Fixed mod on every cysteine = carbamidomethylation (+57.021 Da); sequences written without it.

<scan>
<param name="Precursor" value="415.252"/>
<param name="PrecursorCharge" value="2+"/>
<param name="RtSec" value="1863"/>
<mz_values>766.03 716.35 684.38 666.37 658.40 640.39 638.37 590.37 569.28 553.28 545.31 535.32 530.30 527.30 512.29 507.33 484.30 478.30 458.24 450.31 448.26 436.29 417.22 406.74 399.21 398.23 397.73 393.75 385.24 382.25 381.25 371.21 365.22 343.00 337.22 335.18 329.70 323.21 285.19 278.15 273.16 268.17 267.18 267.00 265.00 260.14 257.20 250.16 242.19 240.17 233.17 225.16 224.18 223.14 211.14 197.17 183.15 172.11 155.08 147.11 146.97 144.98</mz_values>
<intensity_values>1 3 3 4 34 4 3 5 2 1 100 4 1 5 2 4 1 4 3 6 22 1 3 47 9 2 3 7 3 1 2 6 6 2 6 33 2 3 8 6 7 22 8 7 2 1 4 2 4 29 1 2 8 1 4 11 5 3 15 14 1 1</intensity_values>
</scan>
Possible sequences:
1. [Carbamyl]-KLPIGMK (strong, 90%)
Formula: C37H68N10O9S; Monoisotopic mass: 828.4891 Da; Backbone bonds with an ion: 6 of 6; Species: Homo sapiens; Observed mass: 828.489 Da; Residues the ladder does not order: none
Fragment annotation: y1 = 147.11 | y2 = 278.15 | y3 = 335.18 | y4 = 448.26 | y5 = 545.31 | y5^2 = 273.16 | y6 = 658.40 | y6^2 = 329.70 | b1 = 172.11 | b2 = 285.19 | b3 = 382.25 | y2-H2O = 260.14 | b2-H2O = 267.18 | b2-NH3 = 268.17 | b3-NH3 = 365.22 | b4-NH3 = 478.30 | b5-NH3 = 535.32 | b6-NH3 = 666.37 | a2 = 257.20 | parent-NH3^2 = 406.74 | internal LP-CO = 183.15 | internal LP = 211.14 | internal LPIG = 381.25 | internal PIGM = 399.21

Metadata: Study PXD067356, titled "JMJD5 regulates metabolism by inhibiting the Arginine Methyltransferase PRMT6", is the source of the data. Organisms in this study: Homo sapiens and Mus musculus. Sample conditions: genotype: JMJD5 wild type. Enzyme: trypsin. The instrument was Orbitrap Fusion Lumos, and the fragmentation method was HCD.